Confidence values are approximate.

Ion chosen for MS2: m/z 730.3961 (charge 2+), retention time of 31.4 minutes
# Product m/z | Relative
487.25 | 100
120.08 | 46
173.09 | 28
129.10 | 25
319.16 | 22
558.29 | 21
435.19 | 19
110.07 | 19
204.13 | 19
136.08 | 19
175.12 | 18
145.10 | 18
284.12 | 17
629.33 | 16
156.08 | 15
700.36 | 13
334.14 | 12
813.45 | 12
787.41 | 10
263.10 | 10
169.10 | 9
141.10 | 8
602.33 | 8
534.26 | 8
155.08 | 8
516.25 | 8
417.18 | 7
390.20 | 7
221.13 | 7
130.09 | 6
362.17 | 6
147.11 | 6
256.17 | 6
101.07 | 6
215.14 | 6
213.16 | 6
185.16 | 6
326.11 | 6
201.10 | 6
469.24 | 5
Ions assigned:
- y1 +K, 147.11
- y2 +D(cam), 319.16
- y3 +A, 390.20
- y4 +P, 487.25
- y5 +A, 558.29
- y6 +A, 629.33
- y7 +A, 700.36
- y8 +L, 813.45
- b2 +TA, 173.09
- b4 +FD, 435.19
- b5 +V, 534.26
- y1-H2O, 129.10
- y1-NH3, 130.09
- y4-H2O, 469.24
- b2-H2O, 155.08
- b4-H2O, 417.18
- b5-H2O, 516.25
- a2, 145.10
- internal AP-CO, 141.10
- internal AP, 169.10
- internal VI-CO, 185.16
- internal VI, 213.16
- internal LAA, 256.17
- internal FD, 263.10
- internal AFD, 334.14
- internal FDV, 362.17
- F immonium, 120.08
Call: TAFDVILAAAPAD(cam)K (0.75)
Precursor neutral mass: 1458.778 Da

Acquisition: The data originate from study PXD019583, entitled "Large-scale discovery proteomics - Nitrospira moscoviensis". The sample under study is from Nitrospira moscoviensis. Sample details: strain: M-1; genome: NZ_CP011801.1; material: cells; medium: NOB mineral salts medium with nitrite; setting: membrane bioreactor, steady state; extract: membrane protein fraction (DDM solubilised). Proteins were subjected to digestion with trypsin. Data acquired on Q Exactive.